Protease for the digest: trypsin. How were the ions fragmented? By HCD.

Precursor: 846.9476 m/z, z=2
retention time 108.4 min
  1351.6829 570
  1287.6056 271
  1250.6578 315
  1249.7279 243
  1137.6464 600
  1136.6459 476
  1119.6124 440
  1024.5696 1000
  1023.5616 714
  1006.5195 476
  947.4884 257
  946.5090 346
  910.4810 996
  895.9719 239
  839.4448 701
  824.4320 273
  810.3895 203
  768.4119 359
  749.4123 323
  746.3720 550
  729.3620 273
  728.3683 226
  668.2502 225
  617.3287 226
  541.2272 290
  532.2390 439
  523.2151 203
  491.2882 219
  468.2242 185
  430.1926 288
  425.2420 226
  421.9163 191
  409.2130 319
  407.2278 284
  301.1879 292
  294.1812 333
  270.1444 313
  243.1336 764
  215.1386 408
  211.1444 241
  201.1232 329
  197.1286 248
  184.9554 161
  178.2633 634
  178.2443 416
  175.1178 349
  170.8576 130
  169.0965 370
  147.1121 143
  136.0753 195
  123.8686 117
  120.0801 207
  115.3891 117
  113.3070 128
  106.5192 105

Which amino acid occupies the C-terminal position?
Lysine, i.e. K.

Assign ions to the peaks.
147.11 y1 | 294.18 y2 | 409.21 y3 | 749.41 y6 | 1006.52 y8 | 1119.61 y9 | 1250.66 y10 | 1351.68 y11 | 243.13 b2 | 425.24 b4-H2O | 215.14 a2 | 120.08 immonium F

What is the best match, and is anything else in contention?
EIVTMLQELNLDFK
P(correct): 0.99